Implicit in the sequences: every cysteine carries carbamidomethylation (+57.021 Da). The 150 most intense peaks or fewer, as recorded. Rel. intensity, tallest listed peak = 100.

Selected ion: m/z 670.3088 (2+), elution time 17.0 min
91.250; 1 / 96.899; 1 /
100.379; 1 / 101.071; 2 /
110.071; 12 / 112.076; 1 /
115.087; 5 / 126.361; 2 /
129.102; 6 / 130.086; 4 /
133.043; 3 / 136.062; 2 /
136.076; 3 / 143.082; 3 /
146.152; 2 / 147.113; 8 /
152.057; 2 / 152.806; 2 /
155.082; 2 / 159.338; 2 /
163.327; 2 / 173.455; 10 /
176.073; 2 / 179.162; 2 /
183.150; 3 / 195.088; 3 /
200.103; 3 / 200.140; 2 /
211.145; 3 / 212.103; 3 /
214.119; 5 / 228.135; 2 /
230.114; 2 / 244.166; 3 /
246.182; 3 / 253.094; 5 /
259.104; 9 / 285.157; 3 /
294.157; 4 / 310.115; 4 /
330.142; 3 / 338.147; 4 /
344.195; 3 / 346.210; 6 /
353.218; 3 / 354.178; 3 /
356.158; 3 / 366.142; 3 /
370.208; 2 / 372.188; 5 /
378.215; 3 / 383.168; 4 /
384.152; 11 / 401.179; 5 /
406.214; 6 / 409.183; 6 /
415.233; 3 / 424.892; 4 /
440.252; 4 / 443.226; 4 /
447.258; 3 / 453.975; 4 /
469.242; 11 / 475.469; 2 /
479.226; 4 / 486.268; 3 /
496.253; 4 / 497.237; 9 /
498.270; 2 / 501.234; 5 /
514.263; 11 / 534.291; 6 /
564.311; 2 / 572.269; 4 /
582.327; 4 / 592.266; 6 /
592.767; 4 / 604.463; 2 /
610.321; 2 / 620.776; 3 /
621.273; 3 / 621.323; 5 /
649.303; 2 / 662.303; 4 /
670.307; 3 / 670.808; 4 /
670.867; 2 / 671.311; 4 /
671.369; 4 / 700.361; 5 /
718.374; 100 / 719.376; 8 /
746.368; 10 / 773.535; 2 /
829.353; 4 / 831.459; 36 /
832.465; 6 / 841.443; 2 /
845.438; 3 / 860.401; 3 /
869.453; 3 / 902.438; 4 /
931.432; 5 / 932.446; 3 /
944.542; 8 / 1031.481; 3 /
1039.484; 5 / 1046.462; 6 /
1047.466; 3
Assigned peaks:
- 147.113: y1
- 246.182: y2
- 406.214: y3
- 860.401: y7
- 931.432: y8
- 1046.462: y9
- 592.266: y10^2+
- 620.776: y11^2+
- 294.157: b3
- 409.183: b4
- 130.086: y1-NH3
- 129.102: a2
- 670.307: p^2+
- 110.071: immonium H
- 133.043: immonium C(cam)
- 136.076: immonium Y
- 592.767: y10^2+ isotope
- 621.273: y11^2+ isotope
- 670.808: p^2+ isotope
- 671.311: p^2+ 2nd isotope
- 1047.466: y9 isotope
Call: VGHDAGSFYCVK, probability 0.90
Theoretical neutral mass: 1338.6027 Da | Matched intensity: 18% | Cleavages seen: 8 of 11 | Neutral mass: 1338.603 Da

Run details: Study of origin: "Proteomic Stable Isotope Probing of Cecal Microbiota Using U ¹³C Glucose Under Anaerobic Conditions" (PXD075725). Conditions of this sample: organism: mouse cecal microbiota; treatment: 100% U-13C glucose labelling; medium: deoxygenated M9 medium with 0.3 g/L sodium thioglycolate; setting: anaerobic incubation. Enzymatic digestion was performed using trypsin. Fragmentation was carried out by HCD, with Orbitrap Fusion Lumos as the instrument.